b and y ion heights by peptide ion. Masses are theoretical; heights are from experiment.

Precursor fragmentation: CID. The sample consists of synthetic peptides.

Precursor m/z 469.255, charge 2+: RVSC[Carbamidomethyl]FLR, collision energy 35
175.119 (rel. 62) <y1+>; 252.123 (rel. 1) <b4++>;
256.177 (rel. 4) <b2+>; 288.203 (rel. 7) <y2+>;
298.155 (rel. 1) <y4++>; 343.209 (rel. 4) <b3+>;
391.205 (rel. 2) <y6++>; 435.271 (rel. 7) <y3+>;
503.239 (rel. 20) <b4+>; 595.302 (rel. 9) <y4+>;
650.308 (rel. 53) <b5+>; 682.334 (rel. 35) <y5+>;
763.392 (rel. 100) <b6+>; 781.403 (rel. 51) <y6+>

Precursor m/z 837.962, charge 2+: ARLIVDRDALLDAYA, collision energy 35
253.118 (rel. 1) <y2+>; 324.155 (rel. 1) <y3+>;
341.230 (rel. 1) <b3+>; 412.759 (rel. 1) <b7++>;
439.182 (rel. 1) <y4+>; 454.314 (rel. 1) <b4+>;
470.272 (rel. 11) <b8++>; 504.261 (rel. 1) <y9++>;
505.791 (rel. 1) <b9++>; 552.266 (rel. 1) <y5+>;
553.382 (rel. 3) <b5+>; 561.775 (rel. 1) <y10++>;
562.333 (rel. 3) <b10++>; 611.309 (rel. 1) <y11++>;
618.875 (rel. 6) <b11++>; 665.350 (rel. 1) <y6+>;
667.851 (rel. 4) <y12++>; 668.409 (rel. 27) <b6+>;
676.388 (rel. 100) <b12++>; 711.907 (rel. 4) <b13++>;
724.393 (rel. 1) <y13++>; 736.388 (rel. 1) <y7+>;
793.438 (rel. 5) <b14++>; 802.444 (rel. 7) <y14++>;
824.510 (rel. 1) <b7+>; 851.415 (rel. 1) <y8+>;
939.537 (rel. 5) <b8+>; 1007.516 (rel. 20) <y9+>;
1010.574 (rel. 1) <b9+>; 1122.543 (rel. 1) <y10+>;
1123.658 (rel. 1) <b10+>; 1221.611 (rel. 1) <y11+>;
1236.742 (rel. 1) <b11+>; 1334.695 (rel. 2) <y12+>;
1351.769 (rel. 1) <b12+>; 1422.806 (rel. 1) <b13+>;
1447.779 (rel. 2) <y13+>; 1585.870 (rel. 1) <b14+>

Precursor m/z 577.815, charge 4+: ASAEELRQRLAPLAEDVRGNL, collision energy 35
230.114 (rel. 1) <b3+>; 230.137 (rel. 1) <y4++>;
246.145 (rel. 1) <y2+>; 279.672 (rel. 1) <y5++>;
303.166 (rel. 2) <y3+>; 337.185 (rel. 3) <y6++>;
359.156 (rel. 1) <b4+>; 379.196 (rel. 1) <b7++>;
385.547 (rel. 1) <b10+++>; 401.706 (rel. 9) <y7++>;
409.226 (rel. 2) <b11+++>; 437.225 (rel. 5) <y8++>;
441.577 (rel. 6) <b12+++>; 443.225 (rel. 1) <b8++>;
459.267 (rel. 9) <y4+>; 475.272 (rel. 1) <y13+++>;
479.272 (rel. 2) <b13+++>; 488.199 (rel. 3) <b5+>;
502.951 (rel. 20) <b14+++>; 521.275 (rel. 8) <b9++>;
542.293 (rel. 7) <y10++>; 545.965 (rel. 26) <b15+++>;
558.336 (rel. 29) <y5+>; 569.992 (rel. 3) <y15+++>;
577.812 (rel. 1) <y11++>; 577.817 (rel. 1) <b10++>;
584.308 (rel. 4) <b16+++>; 601.283 (rel. 1) <b6+>;
613.336 (rel. 6) <b11++>; 617.330 (rel. 4) <b17+++>;
634.354 (rel. 2) <y12++>; 650.701 (rel. 4) <y17+++>;
661.862 (rel. 3) <b12++>; 669.364 (rel. 35) <b18+++>;
673.363 (rel. 19) <y6+>; 693.715 (rel. 15) <y18+++>;
712.404 (rel. 2) <y13++>; 717.394 (rel. 7) <y19+++>;
718.404 (rel. 26) <b13++>; 726.386 (rel. 100) <b20+++>;
746.405 (rel. 3) <y20+++>; 753.923 (rel. 60) <b14++>;
757.384 (rel. 6) <b7+>; 776.434 (rel. 1) <y14++>;
802.405 (rel. 17) <y7+>; 818.444 (rel. 11) <b15++>;
854.484 (rel. 12) <y15++>; 873.442 (rel. 2) <y8+>;
875.958 (rel. 15) <b16++>; 885.442 (rel. 1) <b8+>;
925.492 (rel. 1) <b17++>; 975.548 (rel. 1) <y17++>;
986.527 (rel. 1) <y9+>; 1003.543 (rel. 1) <b18++>;
1041.544 (rel. 1) <b9+>; 1075.587 (rel. 1) <y19++>

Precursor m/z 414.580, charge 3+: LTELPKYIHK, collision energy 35
147.113 (rel. 3) <y1+>; 199.132 (rel. 1) <y3++>;
215.139 (rel. 15) <b2+>; 280.663 (rel. 2) <y4++>;
284.172 (rel. 1) <y2+>; 341.710 (rel. 1) <b6++>;
344.182 (rel. 1) <b3+>; 393.237 (rel. 7) <y6++>;
397.256 (rel. 3) <y3+>; 423.242 (rel. 4) <b7++>;
449.779 (rel. 8) <y7++>; 457.266 (rel. 1) <b4+>;
514.300 (rel. 56) <y8++>; 548.313 (rel. 7) <b9++>;
554.318 (rel. 1) <b5+>; 564.824 (rel. 100) <y9++>;
682.413 (rel. 6) <b6+>; 688.414 (rel. 1) <y5+>;
785.467 (rel. 2) <y6+>; 845.477 (rel. 1) <b7+>;
898.551 (rel. 1) <y7+>; 958.561 (rel. 1) <b8+>

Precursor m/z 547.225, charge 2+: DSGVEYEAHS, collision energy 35
203.066 (rel. 4) <b2+>; 243.109 (rel. 3) <y2+>;
260.088 (rel. 8) <b3+>; 314.146 (rel. 5) <y3+>;
359.156 (rel. 34) <b4+>; 368.151 (rel. 1) <y6++>;
417.685 (rel. 2) <y7++>; 443.188 (rel. 14) <y4+>;
446.196 (rel. 4) <y8++>; 488.199 (rel. 18) <b5+>;
489.712 (rel. 7) <y9++>; 494.704 (rel. 12) <b9++>;
606.252 (rel. 34) <y5+>; 651.262 (rel. 8) <b6+>;
735.294 (rel. 100) <y6+>; 780.305 (rel. 3) <b7+>;
834.363 (rel. 6) <y7+>; 851.342 (rel. 3) <b8+>;
891.384 (rel. 18) <y8+>; 978.416 (rel. 1) <y9+>;
988.401 (rel. 1) <b9+>

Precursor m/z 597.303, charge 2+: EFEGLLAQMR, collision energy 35
175.119 (rel. 3) <y1+>; 277.118 (rel. 5) <b2+>;
306.159 (rel. 20) <y2+>; 309.673 (rel. 1) <y5++>;
366.215 (rel. 1) <y6++>; 406.161 (rel. 4) <b3+>;
434.218 (rel. 46) <y3+>; 459.247 (rel. 8) <y8++>;
463.182 (rel. 1) <b4+>; 505.255 (rel. 98) <y4+>;
532.781 (rel. 2) <y9++>; 576.266 (rel. 17) <b5+>;
618.339 (rel. 100) <y5+>; 689.350 (rel. 21) <b6+>;
731.423 (rel. 8) <y6+>; 760.388 (rel. 12) <b7+>;
788.445 (rel. 27) <y7+>; 888.446 (rel. 7) <b8+>;
917.487 (rel. 16) <y8+>; 1019.487 (rel. 5) <b9+>;
1064.556 (rel. 1) <y9+>

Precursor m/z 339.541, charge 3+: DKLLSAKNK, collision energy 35
131.081 (rel. 3) <y2++>; 147.113 (rel. 20) <y1+>;
179.110 (rel. 2) <b3++>; 195.129 (rel. 6) <y3++>;
230.648 (rel. 10) <y4++>; 244.129 (rel. 17) <b2+>;
261.156 (rel. 20) <y2+>; 274.164 (rel. 30) <y5++>;
279.168 (rel. 12) <b5++>; 330.706 (rel. 97) <y6++>;
357.213 (rel. 18) <b3+>; 378.734 (rel. 23) <b7++>;
387.248 (rel. 100) <y7++>; 389.251 (rel. 15) <y3+>;
435.756 (rel. 31) <b8++>; 451.295 (rel. 25) <y8++>;
460.288 (rel. 18) <y4+>; 470.297 (rel. 62) <b4+>;
547.320 (rel. 41) <y5+>; 557.329 (rel. 4) <b5+>;
628.366 (rel. 3) <b6+>; 660.404 (rel. 4) <y6+>;
756.461 (rel. 2) <b7+>; 773.488 (rel. 1) <y7+>

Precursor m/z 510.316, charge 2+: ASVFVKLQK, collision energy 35
147.113 (rel. 2) <y1+>; 159.076 (rel. 4) <b2+>;
258.145 (rel. 14) <b3+>; 275.171 (rel. 5) <y2+>;
308.213 (rel. 1) <y5++>; 373.234 (rel. 2) <b7++>;
381.747 (rel. 42) <y6++>; 388.255 (rel. 26) <y3+>;
405.213 (rel. 11) <b4+>; 431.281 (rel. 89) <y7++>;
437.263 (rel. 2) <b8++>; 474.797 (rel. 48) <y8++>;
504.282 (rel. 1) <b5+>; 516.350 (rel. 22) <y4+>;
615.419 (rel. 59) <y5+>; 632.377 (rel. 3) <b6+>;
745.461 (rel. 19) <b7+>; 762.487 (rel. 100) <y6+>;
861.556 (rel. 14) <y7+>; 873.519 (rel. 18) <b8+>;
948.588 (rel. 1) <y8+>

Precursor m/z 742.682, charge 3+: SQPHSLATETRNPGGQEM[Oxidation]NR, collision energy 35
216.098 (rel. 1) <b2+>; 269.124 (rel. 1) <b5++>;
289.162 (rel. 1) <y2+>; 313.151 (rel. 1) <b3+>;
361.185 (rel. 1) <b7++>; 411.709 (rel. 1) <b8++>;
436.197 (rel. 1) <y3+>; 450.210 (rel. 2) <b4+>;
452.701 (rel. 1) <y8++>; 476.230 (rel. 1) <b9++>;
509.722 (rel. 1) <y9++>; 537.242 (rel. 1) <b5+>;
565.240 (rel. 1) <y4+>; 587.773 (rel. 1) <y10++>;
604.805 (rel. 1) <b11++>; 638.297 (rel. 19) <y11++>;
650.326 (rel. 6) <b6+>; 661.826 (rel. 2) <b12++>;
693.298 (rel. 2) <y5+>; 702.818 (rel. 3) <y12++>;
710.352 (rel. 7) <b13++>; 721.363 (rel. 21) <b7+>;
750.320 (rel. 1) <y6+>; 753.342 (rel. 3) <y13++>;
767.374 (rel. 1) <b15++>; 788.860 (rel. 8) <y14++>;
807.341 (rel. 1) <y7+>; 822.410 (rel. 1) <b8+>;
831.403 (rel. 1) <b16++>; 845.402 (rel. 10) <y15++>;
888.918 (rel. 30) <y16++>; 895.924 (rel. 1) <b17++>;
904.394 (rel. 2) <y8+>; 951.453 (rel. 3) <b9+>;
957.448 (rel. 6) <y17++>; 969.442 (rel. 1) <b18++>;
1005.974 (rel. 100) <y18++>; 1018.437 (rel. 1) <y9+>;
1026.464 (rel. 1) <b19++>; 1052.501 (rel. 1) <b10+>;
1208.602 (rel. 1) <b11+>; 1275.586 (rel. 1) <y11+>;
1322.645 (rel. 1) <b12+>; 1505.676 (rel. 1) <y13+>